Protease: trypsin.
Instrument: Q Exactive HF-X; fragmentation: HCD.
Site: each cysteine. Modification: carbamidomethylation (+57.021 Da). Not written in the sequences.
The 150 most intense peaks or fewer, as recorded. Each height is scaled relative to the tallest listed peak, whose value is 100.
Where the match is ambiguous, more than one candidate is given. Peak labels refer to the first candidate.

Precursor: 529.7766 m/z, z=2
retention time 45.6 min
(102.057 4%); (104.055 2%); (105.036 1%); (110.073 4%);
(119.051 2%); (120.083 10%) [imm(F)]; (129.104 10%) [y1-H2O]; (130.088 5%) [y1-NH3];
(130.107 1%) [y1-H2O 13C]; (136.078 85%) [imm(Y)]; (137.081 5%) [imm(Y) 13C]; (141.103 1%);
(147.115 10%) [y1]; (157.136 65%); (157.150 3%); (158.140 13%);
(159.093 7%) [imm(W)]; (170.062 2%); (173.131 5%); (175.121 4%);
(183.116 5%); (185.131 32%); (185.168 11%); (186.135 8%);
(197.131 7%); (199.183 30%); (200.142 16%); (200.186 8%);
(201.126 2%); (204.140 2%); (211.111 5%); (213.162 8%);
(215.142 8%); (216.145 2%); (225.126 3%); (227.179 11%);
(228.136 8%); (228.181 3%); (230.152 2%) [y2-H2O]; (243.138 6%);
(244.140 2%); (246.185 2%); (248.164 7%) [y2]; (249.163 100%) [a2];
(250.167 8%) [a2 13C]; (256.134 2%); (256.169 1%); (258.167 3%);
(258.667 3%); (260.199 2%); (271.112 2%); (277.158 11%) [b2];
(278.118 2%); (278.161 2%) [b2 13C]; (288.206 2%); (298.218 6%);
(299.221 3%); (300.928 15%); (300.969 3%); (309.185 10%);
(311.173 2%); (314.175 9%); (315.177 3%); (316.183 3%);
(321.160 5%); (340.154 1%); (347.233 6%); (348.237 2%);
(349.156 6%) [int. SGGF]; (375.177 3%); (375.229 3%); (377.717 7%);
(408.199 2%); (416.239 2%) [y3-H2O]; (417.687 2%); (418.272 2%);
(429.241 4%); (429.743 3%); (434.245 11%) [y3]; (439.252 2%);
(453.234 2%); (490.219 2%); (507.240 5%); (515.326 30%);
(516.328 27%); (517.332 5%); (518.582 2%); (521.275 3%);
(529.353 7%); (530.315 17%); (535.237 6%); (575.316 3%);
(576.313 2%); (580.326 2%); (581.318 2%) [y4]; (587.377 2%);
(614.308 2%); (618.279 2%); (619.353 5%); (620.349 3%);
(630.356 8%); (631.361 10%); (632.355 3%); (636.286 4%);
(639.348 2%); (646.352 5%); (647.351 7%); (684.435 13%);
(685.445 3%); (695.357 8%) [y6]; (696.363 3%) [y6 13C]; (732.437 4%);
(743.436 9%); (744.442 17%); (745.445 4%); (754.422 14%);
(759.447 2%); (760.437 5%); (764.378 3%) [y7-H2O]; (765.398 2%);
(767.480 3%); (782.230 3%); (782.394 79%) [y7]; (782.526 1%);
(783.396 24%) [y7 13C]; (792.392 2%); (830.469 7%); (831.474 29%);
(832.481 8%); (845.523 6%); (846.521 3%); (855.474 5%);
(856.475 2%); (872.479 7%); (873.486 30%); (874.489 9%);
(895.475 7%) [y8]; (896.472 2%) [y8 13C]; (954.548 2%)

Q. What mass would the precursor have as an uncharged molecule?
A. A neutral mass of 1057.539 Da follows from (m/z − 1.00728) × 2.

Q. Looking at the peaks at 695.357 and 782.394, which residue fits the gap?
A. A difference of 87.037 is observed; it matches serine (S), residue mass 87.032.

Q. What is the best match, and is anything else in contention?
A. YISGGFWTK (secure)
Probably mixed in: ALEIDPASIK (2+, m/z 528.81): b2 185.131, y2 260.199, b3 314.175, y3 347.233, y4 418.272, y5 515.326, y6 630.356, b6 639.348, y7 743.436, y8 872.479